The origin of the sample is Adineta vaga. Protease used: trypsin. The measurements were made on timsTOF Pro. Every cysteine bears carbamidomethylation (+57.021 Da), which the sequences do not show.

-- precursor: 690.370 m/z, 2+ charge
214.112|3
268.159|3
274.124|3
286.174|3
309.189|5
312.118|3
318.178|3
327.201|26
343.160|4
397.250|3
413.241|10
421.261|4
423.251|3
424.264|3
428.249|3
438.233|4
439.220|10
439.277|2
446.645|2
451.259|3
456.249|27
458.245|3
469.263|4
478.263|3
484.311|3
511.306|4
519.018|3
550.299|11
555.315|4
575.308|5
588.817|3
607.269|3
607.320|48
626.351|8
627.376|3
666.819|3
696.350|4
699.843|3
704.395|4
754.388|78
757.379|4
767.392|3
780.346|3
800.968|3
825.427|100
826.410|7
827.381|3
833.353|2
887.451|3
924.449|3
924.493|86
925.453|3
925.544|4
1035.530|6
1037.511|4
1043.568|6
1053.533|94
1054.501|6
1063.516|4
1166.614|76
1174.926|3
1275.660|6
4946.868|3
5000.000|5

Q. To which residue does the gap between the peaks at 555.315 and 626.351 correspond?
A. The gap is 71.036, which matches alanine (A), residue mass 71.037.

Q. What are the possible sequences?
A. NVLEVAFGEFVR
Assignment confidence: near certain

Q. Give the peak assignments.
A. {"b3-H2O": 309.189, "b3": 327.201, "int. LEVA": 413.241, "y3": 421.261, "a4": 428.249, "b4-H2O": 438.233, "b4-NH3": 439.220, "b4": 456.249, "y4": 550.299, "b5": 555.315, "y10-NH3^2": 575.308, "y5": 607.320, "b6": 626.351, "y6": 754.388, "y7": 825.427, "y8": 924.493, "y9-H2O": 1035.530, "y9": 1053.533, "y10": 1166.614}

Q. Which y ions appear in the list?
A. y3, y4, y5, y6, y7, y8, y9 and y10.

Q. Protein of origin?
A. Uncharacterized protein (EDS130_LOCUS6298, A0A813UNP5, Adineta ricciae), residues 129 to 140; the same sequence is also encoded elsewhere (other genes: 7).

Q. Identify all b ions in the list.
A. b3, b4, b5 and b6.

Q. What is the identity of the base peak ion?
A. What appears at m/z 825.427 is y7, namely the last 7 residues (AFGEFVR), charge 1+.